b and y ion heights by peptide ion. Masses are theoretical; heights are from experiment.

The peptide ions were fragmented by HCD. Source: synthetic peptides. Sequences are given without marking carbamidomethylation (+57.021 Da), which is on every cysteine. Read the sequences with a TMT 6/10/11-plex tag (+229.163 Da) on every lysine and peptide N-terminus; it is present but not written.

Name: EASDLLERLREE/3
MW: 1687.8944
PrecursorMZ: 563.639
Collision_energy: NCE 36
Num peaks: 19
148.060 6 y1
351.698 17 y5²⁺
359.213 6 b1
416.220 1 y6²⁺
430.250 4 b2
433.204 3 y3
472.762 2 y7²⁺
517.282 4 b3
529.304 100 y8²⁺
546.288 9 y4
572.314 6 b8²⁺
586.817 1 y9²⁺
628.856 2 b9²⁺
630.333 2 y10²⁺
632.309 88 b4
665.852 11 y11²⁺
745.393 24 b5
858.477 4 b6
987.520 2 b7

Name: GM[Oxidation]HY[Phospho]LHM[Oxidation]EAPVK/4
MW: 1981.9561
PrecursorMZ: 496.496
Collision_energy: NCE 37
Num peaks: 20
286.147 4 b3²⁺
286.702 15 y3²⁺
355.491 29 b6³⁺
376.276 92 y1
404.503 25 b7³⁺
407.661 11 b4²⁺
434.227 3 b2
447.517 26 b8³⁺
464.203 4 b5²⁺
471.196 5 b9³⁺
475.344 43 y2
532.733 43 b6²⁺
571.286 4 b3
572.397 100 y3
606.251 8 b7²⁺
643.434 7 y4
670.772 10 b8²⁺
706.291 5 b9²⁺
814.316 5 b4
927.400 7 b5

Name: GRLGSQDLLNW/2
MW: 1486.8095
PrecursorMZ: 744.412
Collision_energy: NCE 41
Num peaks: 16
205.097 5 y1
319.140 3 y2
350.719 1 b5²⁺
414.748 3 b6²⁺
443.293 2 b2
472.262 100 b7²⁺
528.804 10 b8²⁺
585.346 4 b9²⁺
642.367 4 b10²⁺
700.430 2 b5
788.394 3 y6
828.489 3 b6
943.516 42 b7
1056.600 6 b8
1169.684 1 b9
1283.727 2 b10

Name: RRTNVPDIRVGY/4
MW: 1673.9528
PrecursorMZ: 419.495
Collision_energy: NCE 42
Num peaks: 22
181.462 2 b2³⁺
182.081 25 y1
193.639 2 b1²⁺
215.145 8 b3³⁺
239.103 10 y2
253.159 70 b4³⁺
271.690 6 b2²⁺
318.533 3 b6³⁺
322.214 10 b3²⁺
338.171 3 y3
356.875 24 b7³⁺
379.235 50 b4²⁺
386.271 5 b1
428.769 6 b5²⁺
446.604 6 b9³⁺
494.272 30 y4
534.809 61 b7²⁺
591.351 10 b8²⁺
607.356 100 y5
722.383 32 y6
757.463 3 b4
819.436 15 y7

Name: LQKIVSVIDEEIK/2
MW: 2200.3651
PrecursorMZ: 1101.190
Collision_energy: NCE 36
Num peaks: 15
376.276 100 y1
489.360 45 y2
747.445 51 y4
828.571 35 b3
857.014 23 b11²⁺
930.066 17 y12²⁺
941.655 35 b4
975.556 25 y6
1040.723 26 b5
1127.755 16 b6
1161.656 27 y8
1226.824 19 b7
1260.725 20 y9
1339.908 31 b8
1454.935 42 b9

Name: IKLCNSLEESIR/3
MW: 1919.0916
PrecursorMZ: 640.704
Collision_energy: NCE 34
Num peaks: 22
175.119 100 y1
288.203 7 y2
343.254 28 b1
350.760 29 b2²⁺
375.235 49 y3
407.302 24 b3²⁺
487.317 19 b4²⁺
504.278 39 y4
544.339 27 b5²⁺
587.855 42 b6²⁺
633.320 15 y5
644.397 37 b7²⁺
708.918 43 b8²⁺
746.404 11 y6
773.439 40 b9²⁺
789.430 16 y11²⁺
816.955 28 b10²⁺
833.436 21 y7
873.497 16 b11²⁺
947.479 10 y8
1107.510 8 y9
1220.594 5 y10

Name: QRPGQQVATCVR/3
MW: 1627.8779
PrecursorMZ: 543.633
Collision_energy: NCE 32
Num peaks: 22
175.119 67 y1
257.669 23 b2²⁺
274.187 6 y2
334.706 15 b4²⁺
358.229 4 b1
398.735 15 b5²⁺
434.218 10 y3
462.764 30 b6²⁺
512.298 30 b7²⁺
514.330 6 b2
535.266 29 y4
547.817 35 b8²⁺
558.285 14 y10²⁺
598.341 52 b9²⁺
606.303 86 y5
636.336 12 y11²⁺
668.404 5 b4
678.356 100 b10²⁺
705.371 53 y6
727.890 41 b11²⁺
833.430 23 y7
1115.563 20 y10

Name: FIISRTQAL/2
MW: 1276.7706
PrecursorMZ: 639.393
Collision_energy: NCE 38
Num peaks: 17
132.102 24 y1
203.139 22 y2
331.198 6 y3
377.239 100 b1
423.774 34 b5²⁺
432.245 4 y4
474.297 9 b6²⁺
490.323 90 b2
538.327 34 b7²⁺
573.845 27 b8²⁺
588.346 8 y5
603.407 91 b3
675.378 36 y6
690.439 39 b4
788.462 66 y7
901.547 80 y8
1075.646 3 b7

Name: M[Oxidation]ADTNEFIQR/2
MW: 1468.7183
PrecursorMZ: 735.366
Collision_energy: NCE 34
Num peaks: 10
175.119 73 y1
303.178 20 y2
377.206 27 b1
664.317 7 b4
806.416 27 y6
907.463 100 y7
1022.490 20 y8
1054.471 13 b7
1093.527 33 y9
1167.555 7 b8

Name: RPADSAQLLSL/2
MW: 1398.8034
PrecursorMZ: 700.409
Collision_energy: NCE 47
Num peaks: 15
132.102 22 y1
219.134 30 y2
378.714 29 b5²⁺
386.271 43 b1
414.232 29 b6²⁺
478.262 100 b7²⁺
483.324 1 b2
534.804 7 b8²⁺
554.361 6 b3
591.346 1 b9²⁺
669.388 54 b4
756.420 16 b5
827.457 32 b6
955.516 38 b7
1068.600 3 b8